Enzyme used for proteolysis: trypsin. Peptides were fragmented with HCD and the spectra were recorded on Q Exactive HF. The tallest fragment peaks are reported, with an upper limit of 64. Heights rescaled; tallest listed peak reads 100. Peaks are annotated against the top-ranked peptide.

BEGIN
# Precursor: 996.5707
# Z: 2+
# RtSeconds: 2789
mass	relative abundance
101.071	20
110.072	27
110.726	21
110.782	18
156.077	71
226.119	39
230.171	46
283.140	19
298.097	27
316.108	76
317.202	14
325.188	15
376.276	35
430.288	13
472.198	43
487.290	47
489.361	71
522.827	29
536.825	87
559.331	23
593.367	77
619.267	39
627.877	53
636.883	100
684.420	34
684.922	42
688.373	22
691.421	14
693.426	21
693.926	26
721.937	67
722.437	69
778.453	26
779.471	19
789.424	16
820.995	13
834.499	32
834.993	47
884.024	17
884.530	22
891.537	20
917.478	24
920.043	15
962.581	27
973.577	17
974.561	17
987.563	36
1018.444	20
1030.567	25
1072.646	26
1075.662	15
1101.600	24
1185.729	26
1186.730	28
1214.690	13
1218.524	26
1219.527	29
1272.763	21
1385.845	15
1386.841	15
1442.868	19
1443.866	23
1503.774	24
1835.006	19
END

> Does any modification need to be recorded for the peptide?
Yes (a TMT 6/10/11-plex tag on the N-terminus and a TMT 6/10/11-plex tag on K14).

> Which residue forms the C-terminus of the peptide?
Lysine, K.

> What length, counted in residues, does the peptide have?
It has 14 residues.

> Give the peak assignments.
376.28  y1+ +K(tmt)
489.36  y2+ +L
691.42  y4+ +SD
778.45  y5+ +S
891.54  y6+ +L
962.58  y7+ +A
1075.66  y8+ +L
317.20  b1+ +(tmt)-S
430.29  b2+ +L
559.33  b3+ +E
688.37  b4+ +E
789.42  b5+ +T
917.48  b6+ +Q
1030.57  b7+ +L
1101.60  b8+ +A
1214.69  b9+ +L
1503.77  b12+ +SSD
987.56  p-H2O++
101.07  Imm-Q
230.17  whole tag

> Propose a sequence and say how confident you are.
  (tmt)-SLEETQLALSSDLK(tmt) (prob. 0.99)

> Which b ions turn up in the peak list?
b1, b2, b3, b4, b5, b6, b7, b8, b9 and b12.

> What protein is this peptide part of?
Cytoskeleton-associated protein 4 (Ckap4, D3ZH41), residues 450 to 463.

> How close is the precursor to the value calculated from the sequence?
Against the calculated m/z of 996.5669, the error is +3.8 ppm.

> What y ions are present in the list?
y1, y2, y4, y5, y6, y7 and y8.